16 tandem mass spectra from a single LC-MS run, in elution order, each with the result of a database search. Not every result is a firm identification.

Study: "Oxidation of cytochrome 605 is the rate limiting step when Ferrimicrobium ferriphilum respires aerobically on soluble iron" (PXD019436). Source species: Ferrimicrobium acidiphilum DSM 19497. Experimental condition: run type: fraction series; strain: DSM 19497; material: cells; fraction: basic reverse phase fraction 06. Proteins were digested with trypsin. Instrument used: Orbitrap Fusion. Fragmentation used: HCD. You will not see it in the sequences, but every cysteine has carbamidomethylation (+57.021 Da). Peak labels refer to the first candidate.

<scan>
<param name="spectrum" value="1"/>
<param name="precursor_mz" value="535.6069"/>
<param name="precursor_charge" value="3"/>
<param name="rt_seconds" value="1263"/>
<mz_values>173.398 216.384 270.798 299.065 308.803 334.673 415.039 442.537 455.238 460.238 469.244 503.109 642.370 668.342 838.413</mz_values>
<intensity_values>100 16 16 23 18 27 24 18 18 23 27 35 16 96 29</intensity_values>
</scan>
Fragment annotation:
334.673 y(6)^2
460.238 b(8)-18^2
469.244 b(8)^2
668.342 y(6)
838.413 b(7)
Top candidate: SVEHEQKVPGGFYK (about even)

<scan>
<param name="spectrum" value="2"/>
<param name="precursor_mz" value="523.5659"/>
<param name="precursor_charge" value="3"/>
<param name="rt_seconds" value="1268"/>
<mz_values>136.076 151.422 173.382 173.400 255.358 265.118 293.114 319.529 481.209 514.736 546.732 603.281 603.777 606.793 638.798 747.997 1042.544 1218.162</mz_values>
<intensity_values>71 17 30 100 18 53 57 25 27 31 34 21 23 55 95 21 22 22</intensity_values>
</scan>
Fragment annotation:
136.076 immonium Y
265.118 a(2)
293.114 b(2)
481.209 y(8)^2
514.736 y(9)-64^2
546.732 y(9)^2
603.281 y(10)^2
606.793 y(11)-64^2
638.798 y(11)^2
Top candidate: YEAIMETNHGTM[+15.9949]R (more likely than not) or YEAIM[+15.9949]ETNHGTMR (less likely)
Same sequence; the site is what is uncertain.

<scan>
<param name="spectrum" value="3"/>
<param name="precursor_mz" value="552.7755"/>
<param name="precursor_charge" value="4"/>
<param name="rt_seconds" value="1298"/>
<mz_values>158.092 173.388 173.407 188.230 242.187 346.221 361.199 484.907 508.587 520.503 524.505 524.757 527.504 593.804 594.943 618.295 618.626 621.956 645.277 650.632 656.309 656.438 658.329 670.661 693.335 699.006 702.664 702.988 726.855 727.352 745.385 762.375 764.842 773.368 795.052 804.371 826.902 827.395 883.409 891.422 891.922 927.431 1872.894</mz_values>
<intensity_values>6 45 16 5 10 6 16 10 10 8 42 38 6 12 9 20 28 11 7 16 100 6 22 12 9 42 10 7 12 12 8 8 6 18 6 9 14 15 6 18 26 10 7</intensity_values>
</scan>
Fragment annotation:
158.092 y(1)-17
242.187 b(2)
361.199 y(2)
484.907 y(12)^3
508.587 y(13)^3
524.505 y(18)^4
524.757 y(18)^4 iso1
593.804 y(10)^2
618.295 y(16)^3
618.626 y(16)^3 iso1
645.277 y(5)-17
656.309 y(17)^3
658.329 y(11)^2
699.006 y(18)^3
726.855 y(12)^2
727.352 y(12)^2 iso1
762.375 y(13)^2
826.902 y(14)^2
891.422 y(15)^2
891.922 y(15)^2 iso1
Top candidate: IKNAQ[+0.9840]EAHEAIRPSGDEWR (highly likely) or IKN[+0.9840]AQEAHEAIRPSGDEWR (less likely)
Same sequence; the site is what is uncertain.

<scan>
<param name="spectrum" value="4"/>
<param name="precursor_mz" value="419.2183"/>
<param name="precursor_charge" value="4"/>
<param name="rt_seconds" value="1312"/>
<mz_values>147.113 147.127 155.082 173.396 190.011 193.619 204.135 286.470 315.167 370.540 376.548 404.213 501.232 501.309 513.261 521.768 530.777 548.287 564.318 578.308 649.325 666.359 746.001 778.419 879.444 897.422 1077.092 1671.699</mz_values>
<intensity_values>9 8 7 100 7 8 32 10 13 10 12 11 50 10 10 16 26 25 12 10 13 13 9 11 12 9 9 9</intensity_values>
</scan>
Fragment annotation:
147.113 y(1)
155.082 internal PG
204.135 y(2)
315.167 y(3)-18
404.213 y(4)
501.232 y(5)
513.261 y(10)^2
521.768 b(9)-18^2
530.777 b(9)^2
548.287 b(4)
578.308 b(10)-18^2
649.325 b(5)
897.422 y(9)
Top candidate: YRLDTKPGEIN[-17.0265]AEGK (more likely than not)

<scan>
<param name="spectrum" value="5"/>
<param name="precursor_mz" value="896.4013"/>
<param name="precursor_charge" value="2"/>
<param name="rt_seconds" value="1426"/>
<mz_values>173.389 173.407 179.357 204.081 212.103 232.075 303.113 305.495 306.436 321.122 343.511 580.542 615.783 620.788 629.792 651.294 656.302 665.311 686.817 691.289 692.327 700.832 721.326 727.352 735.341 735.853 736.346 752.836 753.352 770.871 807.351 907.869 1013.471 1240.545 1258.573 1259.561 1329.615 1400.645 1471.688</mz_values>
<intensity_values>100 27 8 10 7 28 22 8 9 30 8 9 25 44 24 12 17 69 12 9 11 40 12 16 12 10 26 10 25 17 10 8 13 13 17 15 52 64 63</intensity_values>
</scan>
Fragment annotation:
204.081 internal AC-28
232.075 internal AC
303.113 y(3)-18
321.122 y(3)
620.788 b(13)-18^2
629.792 b(13)^2
656.302 b(14)-18^2
665.311 b(14)^2
700.832 b(15)^2
727.352 b(16)-18^2
735.341 b(8)-18
736.346 b(16)^2
753.352 b(8)
807.351 b(17)-18^2
1013.471 b(10)
1240.545 b(13)-18
1258.573 b(13)
1329.615 b(14)
1400.645 b(15)
1471.688 b(16)
Top candidate: VVGSAHSDPYSSAAAACAA (highly likely)

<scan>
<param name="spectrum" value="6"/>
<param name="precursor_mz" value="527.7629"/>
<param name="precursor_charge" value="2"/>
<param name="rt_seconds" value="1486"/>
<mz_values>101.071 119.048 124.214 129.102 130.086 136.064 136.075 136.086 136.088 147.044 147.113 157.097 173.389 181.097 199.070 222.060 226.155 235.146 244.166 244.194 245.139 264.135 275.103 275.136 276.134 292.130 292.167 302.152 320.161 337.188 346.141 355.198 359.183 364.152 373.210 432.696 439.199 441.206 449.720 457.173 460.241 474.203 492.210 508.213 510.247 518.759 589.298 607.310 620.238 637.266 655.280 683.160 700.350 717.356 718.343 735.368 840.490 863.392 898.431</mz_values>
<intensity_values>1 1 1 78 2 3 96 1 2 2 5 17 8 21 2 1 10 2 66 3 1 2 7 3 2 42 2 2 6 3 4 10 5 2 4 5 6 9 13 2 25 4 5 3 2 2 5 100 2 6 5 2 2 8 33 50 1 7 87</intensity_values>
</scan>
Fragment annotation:
101.071 immonium Q
129.102 a(2)
130.086 y(1)-17
136.075 immonium Y
147.113 y(1)
157.097 b(2)
226.155 y(2)-18
244.166 y(2)
264.135 internal YQ-28
276.134 internal QF
292.130 internal YQ
292.167 a(3)
302.152 b(3)-18
320.161 b(3)
346.141 internal FSQ[+0.9840]-18
355.198 y(3)-18
359.183 y(6)-18^2
364.152 internal FSQ[+0.9840]
373.210 y(3)
439.199 internal YQF
441.206 y(7)-17^2
449.720 y(7)^2
460.241 y(4)
492.210 internal QFSQ[+0.9840]
518.759 prec-18^2
589.298 y(5)-18
607.310 y(5)
717.356 y(6)-18
718.343 y(6)-17
735.368 y(6)
898.431 y(7)
Top candidate: GVYQFSQ[+0.9840]PK (almost certain)

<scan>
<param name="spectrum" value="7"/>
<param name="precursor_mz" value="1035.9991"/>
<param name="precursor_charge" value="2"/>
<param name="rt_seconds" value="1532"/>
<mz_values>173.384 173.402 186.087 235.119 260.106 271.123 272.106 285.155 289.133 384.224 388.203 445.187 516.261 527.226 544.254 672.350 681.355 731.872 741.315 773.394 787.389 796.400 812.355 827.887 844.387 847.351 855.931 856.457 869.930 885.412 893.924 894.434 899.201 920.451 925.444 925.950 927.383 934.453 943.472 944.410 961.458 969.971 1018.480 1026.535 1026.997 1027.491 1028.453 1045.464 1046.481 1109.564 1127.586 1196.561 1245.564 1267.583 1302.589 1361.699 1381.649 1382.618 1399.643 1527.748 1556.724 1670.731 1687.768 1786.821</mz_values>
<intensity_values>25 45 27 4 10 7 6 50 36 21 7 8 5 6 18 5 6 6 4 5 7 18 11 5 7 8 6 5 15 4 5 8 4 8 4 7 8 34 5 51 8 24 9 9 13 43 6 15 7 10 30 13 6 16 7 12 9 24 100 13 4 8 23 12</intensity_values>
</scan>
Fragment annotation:
186.087 b(2)
235.119 internal PH
260.106 internal VC
285.155 b(3)
289.133 internal CK
384.224 b(4)
388.203 internal VCK
516.261 a(5)
527.226 b(5)-17
544.254 b(5)
672.350 b(6)
681.355 b(13)^2
731.872 b(14)^2
741.315 internal PHTEFE
787.389 b(15)-18^2
796.400 b(15)^2
844.387 y(15)^2
847.351 y(7)
869.930 b(16)^2
885.412 y(16)-17^2
893.924 y(16)^2
894.434 y(16)^2 iso1
925.444 b(17)-18^2
925.950 b(17)-17^2
927.383 y(8)-17
934.453 b(17)^2
943.472 y(17)^2
944.410 y(8)
961.458 b(18)-17^2
969.971 b(18)^2
1026.535 b(10)
1026.997 prec-18^2
1027.491 prec-17^2
1045.464 y(9)
1109.564 b(11)-18
1127.586 b(11)
1245.564 y(11)
1302.589 y(12)
1361.699 b(13)
1381.649 y(13)-18
1382.618 y(13)-17
1399.643 y(13)
1527.748 y(14)
1670.731 y(15)-17
1687.768 y(15)
1786.821 y(16)
Top candidate: GQVVCKPGSITPHTEFEAN (almost certain)

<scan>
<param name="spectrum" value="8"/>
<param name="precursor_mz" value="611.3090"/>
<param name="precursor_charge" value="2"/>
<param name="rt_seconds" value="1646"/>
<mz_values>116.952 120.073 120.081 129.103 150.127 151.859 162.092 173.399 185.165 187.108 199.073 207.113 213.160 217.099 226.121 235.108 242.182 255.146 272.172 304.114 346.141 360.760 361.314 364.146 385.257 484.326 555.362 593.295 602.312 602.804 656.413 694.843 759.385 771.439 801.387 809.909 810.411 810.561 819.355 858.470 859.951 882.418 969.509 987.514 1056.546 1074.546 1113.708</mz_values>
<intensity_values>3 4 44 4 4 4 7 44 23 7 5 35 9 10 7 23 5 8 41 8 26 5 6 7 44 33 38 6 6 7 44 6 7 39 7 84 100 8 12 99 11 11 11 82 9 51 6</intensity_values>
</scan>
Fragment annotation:
120.081 immonium F
185.165 internal VI-28
207.113 a(2)
213.160 internal VI
217.099 b(2)-18
235.108 b(2)
255.146 y(2)-17
272.172 y(2)
304.114 internal SQ[+0.9840]S
346.141 b(3)-18
385.257 y(3)
484.326 y(4)
555.362 y(5)
602.804 prec-17^2
656.413 y(6)
771.439 y(7)
819.355 b(8)-18
858.470 y(8)
969.509 y(9)-18
987.514 y(9)
1074.546 y(10)
Top candidate: FSQ[+0.9840]SDTAVIPR (almost certain)

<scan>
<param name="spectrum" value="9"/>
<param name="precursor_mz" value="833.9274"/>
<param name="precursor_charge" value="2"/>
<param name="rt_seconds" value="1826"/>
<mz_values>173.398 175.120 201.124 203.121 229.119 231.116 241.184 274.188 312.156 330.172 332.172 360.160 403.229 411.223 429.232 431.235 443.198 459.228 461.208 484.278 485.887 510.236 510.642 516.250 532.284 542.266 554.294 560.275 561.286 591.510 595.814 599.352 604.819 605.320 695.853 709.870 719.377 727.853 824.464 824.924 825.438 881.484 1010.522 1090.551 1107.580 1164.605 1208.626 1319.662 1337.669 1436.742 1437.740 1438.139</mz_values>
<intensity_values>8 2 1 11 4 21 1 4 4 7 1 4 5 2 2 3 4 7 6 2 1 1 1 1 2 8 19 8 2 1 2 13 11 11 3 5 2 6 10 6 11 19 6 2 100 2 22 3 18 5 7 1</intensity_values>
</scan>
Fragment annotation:
175.120 y(1)
201.124 internal VE-28
203.121 a(2)
229.119 internal VE
231.116 b(2)
274.188 y(2)
360.160 internal MVE
403.229 y(3)
431.235 a(4)
459.228 b(4)
461.208 internal MVET
532.284 a(5)
542.266 b(5)-18
554.294 y(10)^2
560.275 b(5)
595.814 y(11)-18^2
599.352 y(5)
604.819 y(11)^2
605.320 y(11)^2 iso1
709.870 y(13)-18^2
824.464 y(7)
824.924 prec-18^2
881.484 y(8)
1010.522 y(9)
1090.551 y(10)-17
1107.580 y(10)
1208.626 y(11)
1319.662 y(12)-18
1337.669 y(12)
1436.742 y(13)
1437.740 y(13) iso1
Top candidate: VMVETPEGPQPVEVR (almost certain)

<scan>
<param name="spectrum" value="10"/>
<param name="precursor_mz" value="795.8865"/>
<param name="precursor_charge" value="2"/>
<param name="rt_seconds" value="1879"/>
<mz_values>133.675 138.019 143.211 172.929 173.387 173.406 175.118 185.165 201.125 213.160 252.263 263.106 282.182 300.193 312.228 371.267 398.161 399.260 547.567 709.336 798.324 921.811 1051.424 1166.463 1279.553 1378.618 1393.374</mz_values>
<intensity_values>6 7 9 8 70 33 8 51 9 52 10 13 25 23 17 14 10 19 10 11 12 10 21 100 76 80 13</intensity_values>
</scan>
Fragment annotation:
175.118 y(1)
185.165 a(2)
213.160 b(2)
312.228 b(3)
798.324 y(6)
1051.424 y(9)
1166.463 y(10)
1279.553 y(11)
1378.618 y(12)
Top candidate: IVVIDN[-17.0265]GVEESYDR (about even)

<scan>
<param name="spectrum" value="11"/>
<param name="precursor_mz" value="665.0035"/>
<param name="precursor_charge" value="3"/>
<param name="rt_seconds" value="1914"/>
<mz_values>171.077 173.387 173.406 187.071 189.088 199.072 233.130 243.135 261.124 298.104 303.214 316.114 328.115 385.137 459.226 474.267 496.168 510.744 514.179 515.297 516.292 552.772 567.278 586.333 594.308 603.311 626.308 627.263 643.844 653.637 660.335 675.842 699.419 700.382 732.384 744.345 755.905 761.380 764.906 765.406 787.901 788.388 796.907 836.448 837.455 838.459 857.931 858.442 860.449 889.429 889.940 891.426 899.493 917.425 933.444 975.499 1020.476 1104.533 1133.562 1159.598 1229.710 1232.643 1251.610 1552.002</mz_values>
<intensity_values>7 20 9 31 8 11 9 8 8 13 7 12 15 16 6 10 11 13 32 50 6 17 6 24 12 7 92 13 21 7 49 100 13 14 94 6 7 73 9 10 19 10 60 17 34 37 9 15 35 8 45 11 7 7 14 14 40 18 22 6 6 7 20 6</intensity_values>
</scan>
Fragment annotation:
474.267 y(4)
510.744 b(8)^2
567.278 b(9)^2
603.311 y(5)
660.335 y(6)
744.345 y(7)-17
761.380 y(7)
860.449 y(8)
891.426 b(7)
1020.476 b(8)
1133.562 b(9)
1232.643 b(10)
Top candidate: MLKPEYEEIVTGEAEVR (highly likely)

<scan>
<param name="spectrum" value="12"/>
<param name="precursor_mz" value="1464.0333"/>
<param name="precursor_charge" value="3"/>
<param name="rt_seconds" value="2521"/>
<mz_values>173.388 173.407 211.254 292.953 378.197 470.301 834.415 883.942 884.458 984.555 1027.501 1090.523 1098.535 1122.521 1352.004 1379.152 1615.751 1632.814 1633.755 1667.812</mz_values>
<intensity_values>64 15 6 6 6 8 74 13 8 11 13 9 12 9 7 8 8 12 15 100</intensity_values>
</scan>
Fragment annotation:
834.415 y(15)^2
883.942 y(16)^2
1027.501 y(8)
1098.535 y(9)
1379.152 y(26)^2
1615.751 b(14)-18
1633.755 b(14)
1667.812 y(15)
Top candidate: VYWVLN[+0.9840]GYTTSANYPYAQSANTSAVPSGSQLANANYNYIR (about even) or VYWVLNGYTTSANYPYAQSANTSAVPSGSQLANANYNYIR as its M+1 isotope (less likely) or VYWVLNGYTTSAN[+0.9840]YPYAQSANTSAVPSGSQLANANYNYIR (less likely)
Either deamidation, or the instrument picked a heavier isotope.

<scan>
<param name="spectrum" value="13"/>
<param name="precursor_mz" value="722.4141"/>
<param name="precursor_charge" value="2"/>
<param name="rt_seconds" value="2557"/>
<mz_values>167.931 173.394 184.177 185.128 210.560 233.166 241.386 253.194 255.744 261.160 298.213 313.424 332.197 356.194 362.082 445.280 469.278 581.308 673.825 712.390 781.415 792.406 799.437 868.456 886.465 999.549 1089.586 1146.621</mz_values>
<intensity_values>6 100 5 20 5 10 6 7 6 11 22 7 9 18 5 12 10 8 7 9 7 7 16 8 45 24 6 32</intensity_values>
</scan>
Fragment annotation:
185.128 b(2)
233.166 internal IF-28
261.160 internal IF
298.213 b(3)
356.194 y(3)
445.280 b(4)
469.278 y(4)
712.390 y(7)
781.415 y(8)-18
799.437 y(8)
868.456 y(9)-18
886.465 y(9)
999.549 y(10)
1146.621 y(11)
Top candidate: ALIFLSSGSVIHSL (almost certain)

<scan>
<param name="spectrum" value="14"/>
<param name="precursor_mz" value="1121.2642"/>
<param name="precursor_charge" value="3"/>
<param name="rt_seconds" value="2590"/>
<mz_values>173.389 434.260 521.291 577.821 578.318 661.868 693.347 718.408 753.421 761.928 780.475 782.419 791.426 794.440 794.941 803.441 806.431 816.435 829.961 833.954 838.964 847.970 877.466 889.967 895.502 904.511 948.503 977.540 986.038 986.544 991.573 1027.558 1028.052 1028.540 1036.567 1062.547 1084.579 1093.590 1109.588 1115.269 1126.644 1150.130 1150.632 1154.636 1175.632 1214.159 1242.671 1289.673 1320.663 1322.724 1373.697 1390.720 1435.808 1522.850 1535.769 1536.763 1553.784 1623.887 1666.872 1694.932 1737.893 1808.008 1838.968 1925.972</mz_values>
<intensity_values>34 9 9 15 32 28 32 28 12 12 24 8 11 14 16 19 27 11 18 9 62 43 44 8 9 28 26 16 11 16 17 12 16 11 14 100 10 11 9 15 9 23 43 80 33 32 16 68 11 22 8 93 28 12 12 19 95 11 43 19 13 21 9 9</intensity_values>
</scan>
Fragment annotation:
434.260 y(4)
521.291 y(5)
577.821 b(11)^2
578.318 y(6)
661.868 b(13)^2
693.347 y(7)
718.408 b(14)^2
753.421 b(15)-17^2
761.928 b(15)^2
780.475 b(8)
803.441 b(16)-18^2
806.431 y(8)
838.964 b(17)-18^2
847.970 b(17)^2
877.466 y(9)
895.502 b(18)-18^2
904.511 b(18)^2
948.503 y(10)
977.540 b(19)-17^2
986.038 b(19)^2
986.544 b(19)^2 iso1
991.573 b(10)
1027.558 b(20)-18^2
1028.052 b(20)-17^2
1036.567 b(20)^2
1062.547 y(11)
1084.579 b(21)-18^2
1093.590 b(21)^2
1115.269 prec-17^3
1126.644 a(11)
1150.130 b(22)^2
1150.632 b(22)^2 iso1
1154.636 b(11)
1175.632 y(12)
1242.671 b(24)^2
1289.673 y(13)
1322.724 b(13)
1373.697 y(14)-17
1390.720 y(14)
1435.808 b(14)
1522.850 b(15)
1535.769 y(15)-18
1536.763 y(15)-17
1553.784 y(15)
1623.887 b(16)
1666.872 y(16)
1694.932 b(17)
1737.893 y(17)
1808.008 b(18)
1838.968 y(18)
1925.972 y(19)
Top candidate: LIARPAGTPNYPALSTAIYTNINAALN[+0.9840]GSTSVK as its M+1 isotope (highly likely)

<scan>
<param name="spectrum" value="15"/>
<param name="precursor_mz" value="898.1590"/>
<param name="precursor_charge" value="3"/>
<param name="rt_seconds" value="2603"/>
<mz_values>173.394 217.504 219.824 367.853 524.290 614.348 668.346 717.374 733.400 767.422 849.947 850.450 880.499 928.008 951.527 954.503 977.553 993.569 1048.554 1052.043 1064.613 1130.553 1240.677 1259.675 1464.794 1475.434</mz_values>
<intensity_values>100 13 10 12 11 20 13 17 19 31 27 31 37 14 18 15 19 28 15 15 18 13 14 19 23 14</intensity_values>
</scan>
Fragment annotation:
614.348 y(10)^2
668.346 y(5)
767.422 y(6)
849.947 b(17)^2
850.450 b(17)^2 iso1
880.499 y(7)
954.503 b(9)
993.569 y(8)
1064.613 y(9)
1464.794 b(15)
Top candidate: VLLGEAAHYPLSGGVYALLVDQLHR as its M+1 isotope (highly likely)

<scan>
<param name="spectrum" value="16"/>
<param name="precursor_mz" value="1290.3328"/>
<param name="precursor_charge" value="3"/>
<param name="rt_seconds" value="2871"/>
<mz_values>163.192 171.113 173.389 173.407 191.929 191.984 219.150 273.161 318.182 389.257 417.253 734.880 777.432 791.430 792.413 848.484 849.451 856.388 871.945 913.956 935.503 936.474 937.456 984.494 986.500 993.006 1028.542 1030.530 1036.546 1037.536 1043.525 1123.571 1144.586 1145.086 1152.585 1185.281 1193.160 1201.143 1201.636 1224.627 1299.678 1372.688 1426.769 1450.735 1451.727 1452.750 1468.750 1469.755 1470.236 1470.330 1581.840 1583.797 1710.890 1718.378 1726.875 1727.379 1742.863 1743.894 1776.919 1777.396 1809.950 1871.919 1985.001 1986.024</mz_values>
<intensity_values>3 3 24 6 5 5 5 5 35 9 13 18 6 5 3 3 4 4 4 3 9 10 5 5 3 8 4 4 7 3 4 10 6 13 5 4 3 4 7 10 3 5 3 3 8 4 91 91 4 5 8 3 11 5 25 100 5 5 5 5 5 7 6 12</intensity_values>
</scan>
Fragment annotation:
171.113 b(2)
318.182 b(3)
389.257 a(4)
417.253 b(4)
734.880 y(13)^2
777.432 y(6)
791.430 y(14)^2
849.451 b(17)^2
935.503 y(8)
1030.530 b(20)^2
1036.546 y(9)
1123.571 y(10)
1144.586 b(22)^2
1145.086 b(22)^2 iso1
1201.143 b(23)^2
1201.636 b(23)^2 iso1
1224.627 y(11)
1450.735 y(13)-18
1451.727 y(13)-17
1468.750 y(13)
1469.755 y(13) iso1
1581.840 y(14)
1710.890 y(15)
1718.378 y(32)-17^2
1726.875 y(32)^2
1809.950 y(16)
Top candidate: AVFVPN[-17.0265]ASYSGPVKPSLSQFVELPFTSTSAEFNVLR (less likely)